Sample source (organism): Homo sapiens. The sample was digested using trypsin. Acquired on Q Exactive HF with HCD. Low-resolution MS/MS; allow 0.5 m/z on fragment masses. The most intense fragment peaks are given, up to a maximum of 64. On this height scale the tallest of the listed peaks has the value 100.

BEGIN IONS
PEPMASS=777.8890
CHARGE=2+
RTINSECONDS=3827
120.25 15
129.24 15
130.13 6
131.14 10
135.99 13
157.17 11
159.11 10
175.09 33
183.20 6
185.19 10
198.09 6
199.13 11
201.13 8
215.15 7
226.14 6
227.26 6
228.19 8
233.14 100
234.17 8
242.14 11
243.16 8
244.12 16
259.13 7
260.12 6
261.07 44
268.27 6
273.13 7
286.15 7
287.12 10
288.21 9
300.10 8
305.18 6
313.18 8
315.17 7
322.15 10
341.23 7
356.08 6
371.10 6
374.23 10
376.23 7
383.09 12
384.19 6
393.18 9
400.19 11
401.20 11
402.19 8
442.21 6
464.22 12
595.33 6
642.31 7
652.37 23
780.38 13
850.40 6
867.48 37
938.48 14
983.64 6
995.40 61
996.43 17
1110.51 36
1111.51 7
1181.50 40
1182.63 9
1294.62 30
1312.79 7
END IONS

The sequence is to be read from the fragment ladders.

The precursor appears at m/z 777.8890 with charge 2+; its neutral mass is 1553.763 Da.

y series, C-terminal end first, starting from the mass of water plus a proton (19.018):
y1 175.09: +156.07 = R
y2 322.15: +147.06 = F
y3 393.18: +71.03 = A
y4 464.22: +71.04 = A
y5 595.33: +131.11 = M
y6 652.37: +57.04 = G
y7 780.38: +128.01 = K/Q
y8 867.48: +87.10 = S
y9 938.48: +71.00 = A
y10 995.40: +56.92 = G
y11 1110.51: +115.11 = D
y12 1181.50: +70.99 = A
y13 1294.62: +113.12 = L/I
Gap between the last y ion and the whole peptide (MH+): 260.15 = a gap (could be E + M, or F + L/I, or L/I + M(+15.99), or P + Y, in either order)

b series, reading in from the N-terminus, initial value a proton (1.007):
b2 261.07: +260.06 = a gap (could be E + M, or F + L/I, or L/I + M(+15.99), or P + Y, in either order)
b3 374.23: +113.16 = L/I

These steps get as far as {260.06}LADGAS(K/Q)GMAAFR, leaving the gaps open. L stands for leucine or isoleucine, which have the same mass.

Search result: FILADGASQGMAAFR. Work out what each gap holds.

Gap 260.06 -> FI (260.152)
Total: 1553.766 Da calculated, 1553.763 Da from the precursor.

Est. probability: 0.99
Labelled peaks: 157.17: y1-H2O | 175.09: y1 | 233.14: a2 | 244.12: b2-NH3 | 261.07: b2 | 305.18: y2-NH3 | 322.15: y2 | 356.08: b3-H2O | 374.23: b3 | 376.23: y3-NH3 | 393.18: y3 | 464.22: y4 | 595.33: y5 | 652.37: y6 | 780.38: y7 | 850.40: y8-NH3 | 867.48: y8 | 938.48: y9 | 995.40: y10 | 996.43: y10 13C | 1110.51: y11 | 1111.51: y11 13C | 1181.50: y12 | 1182.63: y12 13C | 1294.62: y13